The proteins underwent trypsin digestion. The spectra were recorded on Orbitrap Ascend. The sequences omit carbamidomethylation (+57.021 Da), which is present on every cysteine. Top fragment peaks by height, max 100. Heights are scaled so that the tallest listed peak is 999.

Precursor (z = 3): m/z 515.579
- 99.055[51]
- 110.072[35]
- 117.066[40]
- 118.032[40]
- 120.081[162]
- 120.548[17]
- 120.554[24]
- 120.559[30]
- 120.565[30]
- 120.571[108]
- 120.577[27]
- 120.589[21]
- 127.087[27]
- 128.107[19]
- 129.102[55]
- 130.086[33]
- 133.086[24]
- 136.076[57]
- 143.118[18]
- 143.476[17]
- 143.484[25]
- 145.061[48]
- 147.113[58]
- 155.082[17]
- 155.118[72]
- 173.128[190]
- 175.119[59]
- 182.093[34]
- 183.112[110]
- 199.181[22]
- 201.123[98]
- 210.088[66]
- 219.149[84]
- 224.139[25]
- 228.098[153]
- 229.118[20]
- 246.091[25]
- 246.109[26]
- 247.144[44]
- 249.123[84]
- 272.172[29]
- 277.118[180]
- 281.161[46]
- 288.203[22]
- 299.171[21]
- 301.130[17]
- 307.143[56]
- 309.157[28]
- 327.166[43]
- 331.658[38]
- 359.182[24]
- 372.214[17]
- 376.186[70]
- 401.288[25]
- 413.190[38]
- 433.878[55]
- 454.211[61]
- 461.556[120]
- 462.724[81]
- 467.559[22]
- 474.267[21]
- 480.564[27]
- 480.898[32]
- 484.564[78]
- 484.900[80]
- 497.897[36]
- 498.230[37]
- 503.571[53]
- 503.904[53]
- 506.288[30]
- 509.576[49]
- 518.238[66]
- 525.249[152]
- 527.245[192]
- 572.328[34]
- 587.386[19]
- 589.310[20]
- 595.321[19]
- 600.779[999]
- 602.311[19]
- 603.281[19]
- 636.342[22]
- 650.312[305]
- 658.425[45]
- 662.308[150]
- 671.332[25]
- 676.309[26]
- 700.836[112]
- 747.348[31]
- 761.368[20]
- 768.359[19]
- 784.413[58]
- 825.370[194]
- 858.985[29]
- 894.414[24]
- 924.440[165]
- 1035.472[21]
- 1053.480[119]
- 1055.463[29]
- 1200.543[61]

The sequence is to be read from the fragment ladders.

Precursor record: m/z 515.579 | charge 3+ | neutral mass 1543.715 Da.

y series, read from the C-terminus, beginning at water plus a proton (19.018):
y1 147.113: +128.095 = K
y2 307.143: +160.030 = C(+57.02)
y3 454.211: +147.068 = F
y4 525.249: +71.038 = A
y5 662.308: +137.059 = H
y6 825.370: +163.062 = Y
y7 924.440: +99.070 = V
y8 1053.480: +129.040 = E
y9 1200.543: +147.063 = F
MH+ exceeds the last y ion by 344.18, corresponding to an open gap

b-ion ladder, read starting at the N-terminus, from a single proton (1.007):
b2 145.061: +144.054 = a gap consistent with G + S
b3 246.109: +101.048 = T

Across the two ladders, b 246.109 to the complement of y 1200.543: 99.08 = V

These singly charged ions give only part of the sequence: [144.054 Da]TVFEVYHAFCK.

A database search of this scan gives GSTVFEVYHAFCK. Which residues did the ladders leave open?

Gap 144.054 -> GS (144.053)
Whole peptide: calculated 1543.713 Da, measured 1543.715.

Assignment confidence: confident
Matched peaks: 600.779 [y9(2+)] | 650.312 [y10(2+)] | 825.370 [y6] | 527.245 [y8(2+)] | 173.128 [int TV-28] | 277.118 [int FE] | 924.440 [y7] | 120.081 [Imm-F] | 228.098 [b3-18] | 525.249 [y4] | 662.308 [y5] | 1053.480 [y8] | 700.836 [y11(2+)] | 183.112 [int TV-18] | 201.123 [int TV] | 249.123 [int FE-28] | 219.149 [int VF-28] | 462.724 [y7(2+)] | 376.186 [int VFE] | 518.238 [y8-18(2+)] | 454.211 [y3] | 1200.543 [y9] | 147.113 [y1] | 136.076 [Imm-Y] | 307.143 [y2] | 433.878 [y10(3+)] | 129.102 [y1-18] | 509.576 [precursor-18(3+)] | 145.061 [b2] | 247.144 [int VF] | 327.166 [b4-18] | 117.066 [a2] | 331.658 [y5(2+)] | 413.190 [y6(2+)] | 110.072 [Imm-H] | 130.086 [y1-17] | 246.109 [b3] | 467.559 [y11(3+)] | 1035.472 [y8-18] | 229.118 [int EV] | 603.281 [b6-18] | 301.130 [int YH]